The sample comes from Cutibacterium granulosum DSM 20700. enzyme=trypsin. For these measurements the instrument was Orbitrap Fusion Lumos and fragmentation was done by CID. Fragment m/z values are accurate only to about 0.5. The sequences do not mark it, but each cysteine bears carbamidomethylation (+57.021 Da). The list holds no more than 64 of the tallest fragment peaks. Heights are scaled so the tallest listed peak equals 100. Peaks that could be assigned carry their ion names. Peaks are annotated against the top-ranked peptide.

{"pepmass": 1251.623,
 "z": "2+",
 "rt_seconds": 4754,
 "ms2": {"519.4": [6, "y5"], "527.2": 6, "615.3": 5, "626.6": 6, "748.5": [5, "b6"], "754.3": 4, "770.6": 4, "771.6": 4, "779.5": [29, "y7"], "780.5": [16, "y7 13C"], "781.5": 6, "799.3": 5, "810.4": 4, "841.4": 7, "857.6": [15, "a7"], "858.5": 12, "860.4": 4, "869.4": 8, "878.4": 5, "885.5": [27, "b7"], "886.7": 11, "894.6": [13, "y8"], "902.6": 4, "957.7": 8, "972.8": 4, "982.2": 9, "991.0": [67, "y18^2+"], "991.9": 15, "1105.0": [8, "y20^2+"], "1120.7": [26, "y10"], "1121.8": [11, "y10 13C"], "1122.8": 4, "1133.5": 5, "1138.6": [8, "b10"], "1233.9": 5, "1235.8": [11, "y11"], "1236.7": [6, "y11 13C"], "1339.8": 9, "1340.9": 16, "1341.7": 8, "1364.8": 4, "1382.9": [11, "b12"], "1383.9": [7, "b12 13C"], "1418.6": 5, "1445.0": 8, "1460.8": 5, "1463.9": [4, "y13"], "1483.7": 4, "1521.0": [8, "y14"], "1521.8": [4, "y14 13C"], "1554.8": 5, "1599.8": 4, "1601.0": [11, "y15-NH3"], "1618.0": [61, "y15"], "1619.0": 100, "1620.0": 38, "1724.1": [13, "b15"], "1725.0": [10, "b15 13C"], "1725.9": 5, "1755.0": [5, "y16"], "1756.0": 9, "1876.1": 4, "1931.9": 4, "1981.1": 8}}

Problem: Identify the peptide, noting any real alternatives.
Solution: MYLDPQHPGVEDLLDFITSGVR
Chance of being right: 99%
Alternative assignments: none